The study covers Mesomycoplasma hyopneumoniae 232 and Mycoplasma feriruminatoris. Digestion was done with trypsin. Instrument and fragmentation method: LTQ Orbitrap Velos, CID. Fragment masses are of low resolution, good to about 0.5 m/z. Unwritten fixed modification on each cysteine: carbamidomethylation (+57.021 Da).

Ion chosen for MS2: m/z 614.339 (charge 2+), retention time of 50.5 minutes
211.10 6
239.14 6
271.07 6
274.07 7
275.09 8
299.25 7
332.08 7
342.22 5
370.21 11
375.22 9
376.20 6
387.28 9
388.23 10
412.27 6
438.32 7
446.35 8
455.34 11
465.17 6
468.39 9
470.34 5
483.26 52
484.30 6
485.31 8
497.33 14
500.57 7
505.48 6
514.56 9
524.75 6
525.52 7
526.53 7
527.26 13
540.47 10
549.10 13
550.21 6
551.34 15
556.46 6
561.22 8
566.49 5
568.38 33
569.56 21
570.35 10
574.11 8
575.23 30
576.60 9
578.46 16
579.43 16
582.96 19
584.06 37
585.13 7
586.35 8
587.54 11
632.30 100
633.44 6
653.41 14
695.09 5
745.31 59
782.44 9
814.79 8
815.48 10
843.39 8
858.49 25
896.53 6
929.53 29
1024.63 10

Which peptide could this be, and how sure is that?
GAAVALIGENGAGK
Chance of being right: 99%

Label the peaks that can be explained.
275.09 is y3 | 332.08 is y4 | 446.35 is y5 | 575.23 is y6 | 632.30 is y7 | 745.31 is y8 | 858.49 is y9 | 929.53 is y10 | 299.25 is b4 | 370.21 is b5 | 483.26 is b6 | 653.41 is b8 | 782.44 is b9 | 896.53 is b10 | 1024.63 is b12 | 578.46 is b7-H2O | 271.07 is a4 | 342.22 is a5 | 455.34 is a6 | 568.38 is a7 | 484.30 is b6 13C | 633.44 is y7 13C

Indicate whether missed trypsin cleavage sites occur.
No, none.

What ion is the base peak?
The signal at m/z 632.30 corresponds to y7, namely the last 7 residues (GENGAGK), charge 1+.